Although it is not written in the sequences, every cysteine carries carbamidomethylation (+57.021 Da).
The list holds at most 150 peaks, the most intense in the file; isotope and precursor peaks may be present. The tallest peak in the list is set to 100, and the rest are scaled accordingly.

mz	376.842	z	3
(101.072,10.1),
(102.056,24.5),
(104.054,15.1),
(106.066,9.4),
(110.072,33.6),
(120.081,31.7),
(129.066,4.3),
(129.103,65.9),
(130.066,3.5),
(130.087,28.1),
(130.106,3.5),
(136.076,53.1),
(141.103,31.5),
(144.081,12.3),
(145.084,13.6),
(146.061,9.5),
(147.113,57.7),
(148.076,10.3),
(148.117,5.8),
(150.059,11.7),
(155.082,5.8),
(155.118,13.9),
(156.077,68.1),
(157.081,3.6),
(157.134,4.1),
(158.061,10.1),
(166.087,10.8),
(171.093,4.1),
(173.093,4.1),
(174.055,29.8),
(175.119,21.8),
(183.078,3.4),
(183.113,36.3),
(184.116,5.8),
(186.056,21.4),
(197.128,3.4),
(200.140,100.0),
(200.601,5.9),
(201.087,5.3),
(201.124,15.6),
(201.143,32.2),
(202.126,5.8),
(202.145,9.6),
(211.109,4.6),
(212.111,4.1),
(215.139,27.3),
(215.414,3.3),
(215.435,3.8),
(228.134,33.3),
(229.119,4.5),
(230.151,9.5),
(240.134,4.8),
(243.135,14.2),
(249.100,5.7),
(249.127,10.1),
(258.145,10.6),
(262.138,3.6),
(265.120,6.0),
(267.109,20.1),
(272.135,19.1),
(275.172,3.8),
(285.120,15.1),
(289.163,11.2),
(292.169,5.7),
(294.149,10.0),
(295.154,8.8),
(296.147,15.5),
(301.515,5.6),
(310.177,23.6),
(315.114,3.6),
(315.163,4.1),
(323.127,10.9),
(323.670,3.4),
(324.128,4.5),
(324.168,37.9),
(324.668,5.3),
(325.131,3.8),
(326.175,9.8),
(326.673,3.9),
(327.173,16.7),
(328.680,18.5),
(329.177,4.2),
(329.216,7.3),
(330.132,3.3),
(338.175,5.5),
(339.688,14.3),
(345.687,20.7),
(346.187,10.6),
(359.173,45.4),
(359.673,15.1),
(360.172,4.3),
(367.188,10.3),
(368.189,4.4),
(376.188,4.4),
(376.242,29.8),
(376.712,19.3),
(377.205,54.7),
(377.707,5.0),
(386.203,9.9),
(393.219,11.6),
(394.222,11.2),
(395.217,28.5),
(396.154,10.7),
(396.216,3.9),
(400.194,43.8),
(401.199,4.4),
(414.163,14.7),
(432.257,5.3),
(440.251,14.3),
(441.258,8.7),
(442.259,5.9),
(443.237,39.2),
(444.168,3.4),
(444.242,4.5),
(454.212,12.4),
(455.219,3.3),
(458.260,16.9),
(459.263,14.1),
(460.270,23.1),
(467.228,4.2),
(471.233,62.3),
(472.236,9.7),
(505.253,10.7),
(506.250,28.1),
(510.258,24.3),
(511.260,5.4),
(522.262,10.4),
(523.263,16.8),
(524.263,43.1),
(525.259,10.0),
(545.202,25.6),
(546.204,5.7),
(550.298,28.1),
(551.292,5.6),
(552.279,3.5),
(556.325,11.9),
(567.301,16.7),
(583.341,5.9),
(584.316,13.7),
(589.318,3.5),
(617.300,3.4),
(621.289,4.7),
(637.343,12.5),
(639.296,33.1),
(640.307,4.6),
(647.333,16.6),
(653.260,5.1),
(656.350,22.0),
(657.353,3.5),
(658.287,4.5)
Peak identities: 156.077 (y1 +H), 285.120 (y2 +E), 414.163 (y3 +E), 545.202 (y4 +M), 658.287 (y5 +L), 272.135 (b2 +RD), 400.194 (b3 +Q), 200.601 (b3++), 471.233 (b4 +A), 584.316 (b5 +L), 267.109 (y2-H2O), 396.154 (y3-H2O), 443.237 (a4), 556.325 (a5), 101.072 (imm. Q), 102.056 (imm. E), 104.054 (imm. M), 110.072 (imm. H), 157.081 (y1 isotope), 401.199 (b3 isotope), 444.242 (a4 isotope), 472.236 (b4 isotope), 546.204 (y4 isotope)
Best candidate: RDQALMEEH
Conf.: 0.99
Theoretical neutral mass: 1127.5030 Da
Explained intensity: 21%
Cleavages seen: 7 of 8
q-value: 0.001
Protein: Alpha-actinin-1 (ACTN1, P05094)
Residues: 615-623
Precursor neutral mass: 1127.504 Da
Cleavage: one end was not made by the enzyme

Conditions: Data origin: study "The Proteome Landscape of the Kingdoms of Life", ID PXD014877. Sample details: organism: Gallus gallus; fraction: high-pH fraction 7. Protein cleavage by trypsin. Fragmentation: HCD; instrument: Q Exactive.